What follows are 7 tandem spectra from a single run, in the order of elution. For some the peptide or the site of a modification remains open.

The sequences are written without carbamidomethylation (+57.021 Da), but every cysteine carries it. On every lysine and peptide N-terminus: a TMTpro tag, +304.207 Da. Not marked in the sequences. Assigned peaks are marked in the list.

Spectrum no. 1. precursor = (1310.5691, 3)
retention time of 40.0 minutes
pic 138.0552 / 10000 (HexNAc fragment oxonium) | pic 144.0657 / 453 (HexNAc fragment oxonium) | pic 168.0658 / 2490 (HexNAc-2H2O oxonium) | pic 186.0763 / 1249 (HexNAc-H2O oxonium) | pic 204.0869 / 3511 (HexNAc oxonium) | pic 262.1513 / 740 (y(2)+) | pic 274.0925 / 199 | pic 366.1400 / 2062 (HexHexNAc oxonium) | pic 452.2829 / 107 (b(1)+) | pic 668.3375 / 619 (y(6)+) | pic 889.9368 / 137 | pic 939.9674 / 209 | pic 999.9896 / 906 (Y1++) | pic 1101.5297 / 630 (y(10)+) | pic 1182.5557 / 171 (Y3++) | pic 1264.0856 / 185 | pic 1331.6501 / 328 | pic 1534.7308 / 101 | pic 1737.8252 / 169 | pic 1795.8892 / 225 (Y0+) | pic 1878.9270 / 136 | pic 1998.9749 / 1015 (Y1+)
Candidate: FENQTGFPPPDSR, glycosylated (about 2134 Da of glycan, composition uncertain)
Assignment confidence: highly likely

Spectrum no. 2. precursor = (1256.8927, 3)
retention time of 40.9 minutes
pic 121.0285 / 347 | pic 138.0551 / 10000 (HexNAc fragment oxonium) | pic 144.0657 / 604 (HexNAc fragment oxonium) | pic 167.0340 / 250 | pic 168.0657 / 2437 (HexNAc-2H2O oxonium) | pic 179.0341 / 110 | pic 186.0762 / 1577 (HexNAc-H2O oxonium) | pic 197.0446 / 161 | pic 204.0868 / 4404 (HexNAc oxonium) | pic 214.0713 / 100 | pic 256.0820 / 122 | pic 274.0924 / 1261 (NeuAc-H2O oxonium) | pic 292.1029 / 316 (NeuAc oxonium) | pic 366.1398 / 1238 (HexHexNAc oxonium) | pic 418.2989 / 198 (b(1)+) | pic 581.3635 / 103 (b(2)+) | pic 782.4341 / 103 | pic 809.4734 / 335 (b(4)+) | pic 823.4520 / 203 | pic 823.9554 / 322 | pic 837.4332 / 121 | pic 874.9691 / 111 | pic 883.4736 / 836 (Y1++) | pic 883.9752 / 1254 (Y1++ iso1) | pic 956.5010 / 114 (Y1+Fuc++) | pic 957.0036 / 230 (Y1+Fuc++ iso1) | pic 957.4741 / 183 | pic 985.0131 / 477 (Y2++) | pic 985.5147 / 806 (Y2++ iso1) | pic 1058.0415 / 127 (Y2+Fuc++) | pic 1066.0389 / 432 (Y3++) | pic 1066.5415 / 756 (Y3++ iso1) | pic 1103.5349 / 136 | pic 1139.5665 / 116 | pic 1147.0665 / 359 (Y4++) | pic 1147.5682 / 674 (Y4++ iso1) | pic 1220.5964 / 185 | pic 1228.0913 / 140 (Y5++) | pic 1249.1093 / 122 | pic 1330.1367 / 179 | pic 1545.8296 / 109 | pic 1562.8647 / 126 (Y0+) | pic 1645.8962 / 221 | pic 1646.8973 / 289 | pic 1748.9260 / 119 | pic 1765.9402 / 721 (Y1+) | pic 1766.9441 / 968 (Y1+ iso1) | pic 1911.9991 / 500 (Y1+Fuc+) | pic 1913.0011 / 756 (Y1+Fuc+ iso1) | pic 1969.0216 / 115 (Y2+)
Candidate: LYLDHNNLTR, glycosylated (about 2206 Da of glycan, composition uncertain)
Assignment confidence: highly likely

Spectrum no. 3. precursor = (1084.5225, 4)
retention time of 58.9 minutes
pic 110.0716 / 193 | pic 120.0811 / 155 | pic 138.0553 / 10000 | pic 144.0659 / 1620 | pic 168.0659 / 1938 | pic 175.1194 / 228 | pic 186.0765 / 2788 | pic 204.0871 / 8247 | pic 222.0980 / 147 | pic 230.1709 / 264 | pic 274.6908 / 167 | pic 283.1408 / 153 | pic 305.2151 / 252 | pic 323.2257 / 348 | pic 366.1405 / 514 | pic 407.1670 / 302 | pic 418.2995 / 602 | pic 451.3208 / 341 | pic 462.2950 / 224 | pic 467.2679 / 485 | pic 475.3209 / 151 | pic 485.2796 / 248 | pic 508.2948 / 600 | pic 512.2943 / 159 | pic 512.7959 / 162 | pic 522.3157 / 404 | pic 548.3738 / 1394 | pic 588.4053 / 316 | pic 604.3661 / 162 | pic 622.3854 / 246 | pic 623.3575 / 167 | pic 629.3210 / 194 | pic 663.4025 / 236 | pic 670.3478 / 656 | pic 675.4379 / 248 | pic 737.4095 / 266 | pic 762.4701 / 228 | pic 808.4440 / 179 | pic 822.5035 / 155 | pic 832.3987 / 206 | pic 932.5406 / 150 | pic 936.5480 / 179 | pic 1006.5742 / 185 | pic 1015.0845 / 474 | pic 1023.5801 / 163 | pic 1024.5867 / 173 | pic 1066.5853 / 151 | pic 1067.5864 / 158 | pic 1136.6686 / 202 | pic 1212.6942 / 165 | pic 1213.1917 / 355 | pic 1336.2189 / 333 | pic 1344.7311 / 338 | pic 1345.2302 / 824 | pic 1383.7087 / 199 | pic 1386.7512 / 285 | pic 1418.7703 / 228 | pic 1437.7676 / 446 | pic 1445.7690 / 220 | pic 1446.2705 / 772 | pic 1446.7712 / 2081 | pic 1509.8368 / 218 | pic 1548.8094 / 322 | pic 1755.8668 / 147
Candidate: no confident match

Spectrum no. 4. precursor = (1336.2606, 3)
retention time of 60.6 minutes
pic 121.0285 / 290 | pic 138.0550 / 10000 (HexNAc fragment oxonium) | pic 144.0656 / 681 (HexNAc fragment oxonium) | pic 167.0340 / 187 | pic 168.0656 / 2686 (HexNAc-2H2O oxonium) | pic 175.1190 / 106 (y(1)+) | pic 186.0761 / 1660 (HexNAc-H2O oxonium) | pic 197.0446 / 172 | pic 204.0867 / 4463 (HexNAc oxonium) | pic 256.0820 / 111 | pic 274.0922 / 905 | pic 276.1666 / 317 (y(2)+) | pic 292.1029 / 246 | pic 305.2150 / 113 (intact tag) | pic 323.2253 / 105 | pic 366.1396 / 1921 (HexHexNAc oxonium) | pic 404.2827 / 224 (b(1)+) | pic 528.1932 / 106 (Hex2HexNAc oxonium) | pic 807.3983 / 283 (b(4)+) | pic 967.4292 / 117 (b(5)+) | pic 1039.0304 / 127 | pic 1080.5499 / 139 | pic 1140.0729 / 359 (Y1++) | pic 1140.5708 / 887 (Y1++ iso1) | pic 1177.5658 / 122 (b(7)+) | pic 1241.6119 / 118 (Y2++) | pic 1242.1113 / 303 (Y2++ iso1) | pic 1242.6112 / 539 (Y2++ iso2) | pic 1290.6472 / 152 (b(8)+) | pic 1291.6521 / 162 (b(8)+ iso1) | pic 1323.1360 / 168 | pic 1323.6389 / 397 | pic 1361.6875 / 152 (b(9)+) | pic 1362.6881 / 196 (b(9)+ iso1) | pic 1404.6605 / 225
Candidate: VCQDCPLLAPLNDTR carrying about 1931 Da of N-glycan of unsettled composition
Assignment confidence: highly likely

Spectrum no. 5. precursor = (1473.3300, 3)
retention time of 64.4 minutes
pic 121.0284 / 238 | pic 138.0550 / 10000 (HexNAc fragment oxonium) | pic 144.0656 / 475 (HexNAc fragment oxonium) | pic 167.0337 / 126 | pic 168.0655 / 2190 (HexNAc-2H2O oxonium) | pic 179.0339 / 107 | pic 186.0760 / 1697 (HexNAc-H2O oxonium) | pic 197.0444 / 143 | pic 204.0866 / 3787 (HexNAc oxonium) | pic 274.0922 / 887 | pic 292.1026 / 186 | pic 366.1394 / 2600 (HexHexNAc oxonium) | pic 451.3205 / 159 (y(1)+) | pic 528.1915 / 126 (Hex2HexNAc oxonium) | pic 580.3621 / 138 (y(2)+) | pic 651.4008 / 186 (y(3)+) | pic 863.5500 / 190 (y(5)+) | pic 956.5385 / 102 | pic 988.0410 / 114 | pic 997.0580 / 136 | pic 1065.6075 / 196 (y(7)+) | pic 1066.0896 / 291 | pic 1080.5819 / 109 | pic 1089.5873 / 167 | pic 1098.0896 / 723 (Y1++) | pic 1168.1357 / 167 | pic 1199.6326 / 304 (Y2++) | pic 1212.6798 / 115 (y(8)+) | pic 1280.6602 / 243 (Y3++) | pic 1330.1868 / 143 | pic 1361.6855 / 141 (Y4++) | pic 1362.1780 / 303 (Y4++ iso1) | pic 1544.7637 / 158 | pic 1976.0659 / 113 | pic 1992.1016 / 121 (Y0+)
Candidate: NM(ox)TLFSDLVAEK carrying about 2426 Da of N-glycan of unsettled composition
Assignment confidence: highly likely

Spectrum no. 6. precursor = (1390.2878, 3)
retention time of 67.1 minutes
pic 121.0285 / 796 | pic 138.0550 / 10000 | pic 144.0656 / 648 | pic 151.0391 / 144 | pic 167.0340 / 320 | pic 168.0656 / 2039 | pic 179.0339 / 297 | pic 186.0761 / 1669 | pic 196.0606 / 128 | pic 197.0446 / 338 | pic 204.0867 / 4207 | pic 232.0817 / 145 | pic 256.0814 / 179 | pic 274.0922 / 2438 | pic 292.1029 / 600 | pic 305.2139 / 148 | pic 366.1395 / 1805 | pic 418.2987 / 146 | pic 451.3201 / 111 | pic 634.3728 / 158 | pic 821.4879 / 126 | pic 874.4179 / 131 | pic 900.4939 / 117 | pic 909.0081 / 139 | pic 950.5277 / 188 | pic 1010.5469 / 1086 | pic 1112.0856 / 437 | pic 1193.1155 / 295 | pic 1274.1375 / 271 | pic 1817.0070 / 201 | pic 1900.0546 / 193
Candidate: no peptide assigned

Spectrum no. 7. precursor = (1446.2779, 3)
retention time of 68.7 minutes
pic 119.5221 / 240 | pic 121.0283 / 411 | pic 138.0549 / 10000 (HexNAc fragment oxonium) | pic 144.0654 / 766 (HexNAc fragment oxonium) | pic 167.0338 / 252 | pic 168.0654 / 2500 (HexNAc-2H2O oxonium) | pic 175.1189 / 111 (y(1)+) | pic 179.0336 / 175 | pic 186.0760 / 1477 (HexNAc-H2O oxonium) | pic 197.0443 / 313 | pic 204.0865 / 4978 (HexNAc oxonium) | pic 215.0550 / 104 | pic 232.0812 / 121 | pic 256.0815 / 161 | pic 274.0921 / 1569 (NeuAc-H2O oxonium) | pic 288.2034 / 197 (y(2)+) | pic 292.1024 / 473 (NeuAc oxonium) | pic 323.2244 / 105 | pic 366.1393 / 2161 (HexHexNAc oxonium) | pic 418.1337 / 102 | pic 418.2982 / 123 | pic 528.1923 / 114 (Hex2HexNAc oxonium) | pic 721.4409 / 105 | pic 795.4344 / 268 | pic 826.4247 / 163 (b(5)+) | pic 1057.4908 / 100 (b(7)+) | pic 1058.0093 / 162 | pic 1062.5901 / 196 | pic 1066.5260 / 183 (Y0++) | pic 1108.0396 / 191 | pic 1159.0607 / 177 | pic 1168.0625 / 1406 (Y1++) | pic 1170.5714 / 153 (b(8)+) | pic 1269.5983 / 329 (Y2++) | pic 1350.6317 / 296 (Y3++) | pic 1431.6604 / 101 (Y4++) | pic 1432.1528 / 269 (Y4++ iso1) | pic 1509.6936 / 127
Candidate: GTFTDCALAN(HexNAc4Hex5NeuAc2)MTEQIR
Assignment confidence: highly likely

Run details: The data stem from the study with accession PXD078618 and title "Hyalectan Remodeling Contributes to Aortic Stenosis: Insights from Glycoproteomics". Source organism: Homo sapiens. Peptides were generated by digestion with trypsin. The peptide ions were fragmented by HCD; the mass spectrometer was Orbitrap Ascend.